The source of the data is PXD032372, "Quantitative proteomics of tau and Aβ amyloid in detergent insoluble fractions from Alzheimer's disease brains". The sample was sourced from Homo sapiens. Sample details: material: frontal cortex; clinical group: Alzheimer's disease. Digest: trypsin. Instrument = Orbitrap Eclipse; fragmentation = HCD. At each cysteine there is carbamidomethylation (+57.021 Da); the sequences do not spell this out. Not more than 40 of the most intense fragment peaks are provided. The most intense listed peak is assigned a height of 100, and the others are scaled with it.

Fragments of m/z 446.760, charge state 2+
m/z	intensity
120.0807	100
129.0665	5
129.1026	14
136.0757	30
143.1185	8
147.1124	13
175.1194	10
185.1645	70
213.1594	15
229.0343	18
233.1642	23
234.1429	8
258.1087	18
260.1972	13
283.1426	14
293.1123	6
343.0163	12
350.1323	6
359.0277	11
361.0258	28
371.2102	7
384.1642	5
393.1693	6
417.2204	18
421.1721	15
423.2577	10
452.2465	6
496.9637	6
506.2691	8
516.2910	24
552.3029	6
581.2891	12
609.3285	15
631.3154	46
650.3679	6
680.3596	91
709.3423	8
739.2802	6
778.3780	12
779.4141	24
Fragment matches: y1-H2O 129.10, Imm-Y 136.08, y1 147.11, a2 185.16, b2 213.16, AGE internal 258.11, y2 260.20, GEY internal 350.13, AGEY internal 421.17, y3 423.26, b5-H2O 452.25, y4 552.30, y5 609.33, y6 680.36
Possible sequences: {"LVAGEYLK": "99%"}
Modified residues: none | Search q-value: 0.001 | Source protein: PH and SEC7 domain-containing protein 1 (PSD, A5PKW4) | Protein's organism: Homo sapiens | Observed mass: 891.505 Da
Probably mixed in: LFDVGGQR, charge 2, m/z 446.24; its peaks: y1 175.12, y4 417.22, y5 516.29, y6 631.32, y7 778.38